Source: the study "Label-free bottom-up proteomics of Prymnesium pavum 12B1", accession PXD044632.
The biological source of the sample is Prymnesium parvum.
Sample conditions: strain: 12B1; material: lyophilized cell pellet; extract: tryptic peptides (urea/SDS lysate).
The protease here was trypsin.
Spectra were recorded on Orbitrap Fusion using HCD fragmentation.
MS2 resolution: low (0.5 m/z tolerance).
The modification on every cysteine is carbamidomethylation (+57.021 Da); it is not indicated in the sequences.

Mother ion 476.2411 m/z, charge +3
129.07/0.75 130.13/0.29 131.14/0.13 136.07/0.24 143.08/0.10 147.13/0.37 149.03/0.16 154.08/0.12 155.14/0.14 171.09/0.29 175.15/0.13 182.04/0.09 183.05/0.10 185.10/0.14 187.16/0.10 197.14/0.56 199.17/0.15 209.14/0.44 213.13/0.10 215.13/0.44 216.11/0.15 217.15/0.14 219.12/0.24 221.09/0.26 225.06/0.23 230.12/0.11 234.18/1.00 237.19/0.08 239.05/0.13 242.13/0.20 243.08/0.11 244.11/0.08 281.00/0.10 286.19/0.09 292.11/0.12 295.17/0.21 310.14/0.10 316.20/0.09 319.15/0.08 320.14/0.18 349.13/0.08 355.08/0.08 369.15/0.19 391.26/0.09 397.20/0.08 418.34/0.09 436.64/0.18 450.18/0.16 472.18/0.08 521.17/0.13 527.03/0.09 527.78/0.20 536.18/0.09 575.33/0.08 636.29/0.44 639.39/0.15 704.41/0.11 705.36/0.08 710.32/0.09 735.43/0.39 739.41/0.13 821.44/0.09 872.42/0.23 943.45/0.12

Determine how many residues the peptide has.
Length: 13 residues.

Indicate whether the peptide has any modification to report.
Nope.

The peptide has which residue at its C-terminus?
Lysine (K).

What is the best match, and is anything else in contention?
  ELIQAHVDATDSK: firm, 99%

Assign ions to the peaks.
y1-H2O at 129.07 | y1 at 147.13 | y3++ at 175.15 | a2 at 215.13 | y2 at 234.18 | y3 at 349.13 | y8++ at 436.64 | y4 at 450.18 | y9++ at 472.18 | y5 at 521.17 | y10++ at 536.18 | y6 at 636.29 | y7 at 735.43 | y8 at 872.42 | y9 at 943.45

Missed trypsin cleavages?
None present.

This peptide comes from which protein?
glutamate synthase (ferredoxin) (AB1Y20_015122, A0AB34JWX6), residues 1532 to 1544.

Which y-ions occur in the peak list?
y1, y2, y3, y4, y5, y6, y7, y8, y9 and y10.